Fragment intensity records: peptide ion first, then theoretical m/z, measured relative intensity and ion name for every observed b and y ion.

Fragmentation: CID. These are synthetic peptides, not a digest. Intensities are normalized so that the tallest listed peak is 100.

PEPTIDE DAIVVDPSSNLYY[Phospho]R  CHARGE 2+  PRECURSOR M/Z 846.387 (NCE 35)
300.155 18 b3
399.224 31 b4
418.149 6 y2
498.292 25 b5
540.232 4 y8++
581.212 10 y3
597.745 5 y9++
613.319 15 b6
647.279 4 y10++
694.296 5 y4
696.813 50 y11++
710.372 2 b7
753.355 7 y12++
788.874 4 y13++
797.404 6 b8
808.339 7 y5
884.436 3 b9
895.371 4 y6
982.403 10 y7
998.479 3 b10
1079.456 81 y8
1111.563 7 b11
1194.483 100 y9
1274.626 5 b12
1293.551 37 y10
1392.620 9 y11
1517.656 2 b13

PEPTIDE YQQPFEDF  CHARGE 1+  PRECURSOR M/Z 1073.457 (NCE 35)
410.156 3 y3
420.188 6 b3
557.224 3 y4
654.277 100 y5
664.309 6 b5
782.336 24 y6
793.352 24 b6
908.378 28 b7

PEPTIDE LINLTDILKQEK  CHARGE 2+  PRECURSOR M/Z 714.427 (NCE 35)
227.175 13 b2
276.155 3 y2
341.218 2 b3
404.214 15 y3
437.256 1 y7++
454.302 2 b4
487.779 1 y8++
512.824 4 b9++
544.322 11 y9++
601.343 100 y10++
641.374 7 b11++
645.393 2 y5
657.885 28 y11++
670.377 7 b6
783.461 4 b7
873.504 8 y7
974.552 1 y8
1024.640 22 b9
1152.699 7 b10
1201.679 35 y10
1281.741 14 b11

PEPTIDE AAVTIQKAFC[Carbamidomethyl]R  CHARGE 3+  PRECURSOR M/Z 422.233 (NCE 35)
143.081 9 b2
242.150 6 b3
341.179 2 y5++
343.198 3 b4
356.721 3 b7++
392.240 6 b8++
405.208 6 y6++
461.750 15 y7++
482.218 6 y3
512.274 75 y8++
553.255 6 y4
561.808 100 y9++
584.340 1 b6
597.327 11 y10++

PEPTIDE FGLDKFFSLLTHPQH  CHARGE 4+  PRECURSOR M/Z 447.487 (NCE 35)
156.077 2 y1
205.097 5 b2
310.151 1 y5++
354.689 1 b6++
360.526 2 y9+++
366.693 5 y6++
381.188 6 y3
409.549 4 y10+++
423.235 5 y7++
428.224 2 b7++
433.208 3 b4
466.751 18 y8++
469.587 2 b12+++
490.589 13 y12+++
528.282 54 b9++
540.285 10 y9++
544.624 1 b14+++
547.291 100 y14+++
561.303 2 b5
613.819 5 y10++
619.295 3 y5
708.372 2 b6
732.379 2 y6
735.380 1 y12++

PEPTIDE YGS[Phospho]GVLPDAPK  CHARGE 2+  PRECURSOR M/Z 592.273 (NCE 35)
221.092 4 b2
244.166 11 y2
315.203 13 y3
388.090 6 b3
430.230 3 y4
445.112 2 b4
510.742 2 y10++
527.282 100 y5
544.180 72 b5
640.366 79 y6
657.264 17 b6
739.435 6 y7
754.317 1 b7
796.456 10 y8
869.344 9 b8
940.381 4 b9
963.455 4 y9
1020.476 3 y10
1037.434 1 b10

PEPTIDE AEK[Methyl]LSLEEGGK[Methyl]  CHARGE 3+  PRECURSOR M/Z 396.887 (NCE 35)
161.128 5 y1
201.087 32 b2
202.611 8 y4++
218.150 11 y2
228.644 2 b4++
267.132 18 y5++
272.160 10 b5++
275.171 85 y3
323.674 19 y6++
328.703 42 b6++
343.198 11 b3
367.190 7 y7++
404.214 100 y4
423.732 4 y8++
456.282 13 b4
457.745 39 b8++
486.256 43 b9++
494.787 50 y9++
514.767 20 b10++
533.257 75 y5
543.314 38 b5
559.309 10 y10++
646.341 5 y6
656.398 37 b6
785.440 12 b7

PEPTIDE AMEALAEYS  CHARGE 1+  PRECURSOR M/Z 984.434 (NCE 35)
516.249 5 b5
582.277 2 y5
587.286 10 b6
653.314 2 y6
716.328 32 b7
782.357 11 y7
879.392 100 b8

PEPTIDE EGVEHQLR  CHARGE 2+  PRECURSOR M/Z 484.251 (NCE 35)
175.119 23 y1
187.071 10 b2
277.164 31 y4++
286.140 12 b3
288.203 29 y2
341.685 15 y5++
391.219 31 y6++
397.196 6 b7++
415.182 10 b4
416.262 73 y3
419.730 94 y7++
552.241 19 b5
553.320 100 y4
680.300 10 b6
682.363 62 y5
781.432 2 y6
793.384 17 b7

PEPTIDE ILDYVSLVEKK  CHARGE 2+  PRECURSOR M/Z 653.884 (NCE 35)
227.175 14 b2
275.208 20 y2
342.202 31 b3
401.755 3 y7++
404.250 14 y3
483.287 21 y8++
503.319 14 y4
505.266 10 b4
540.800 88 y9++
580.832 2 b10++
597.342 74 y10++
604.334 28 b5
616.403 18 y5
691.366 3 b6
703.435 84 y6
802.503 51 y7
804.450 4 b7
903.519 8 b8
965.567 39 y8
1032.561 9 b9
1080.594 100 y9
1160.656 1 b10
1193.678 5 y10

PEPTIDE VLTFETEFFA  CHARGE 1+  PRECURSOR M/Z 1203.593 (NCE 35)
590.318 9 b5
691.366 2 b6
743.325 1 y6
820.409 23 b7
890.393 2 y7
967.477 74 b8
991.441 2 y8
1114.546 100 b9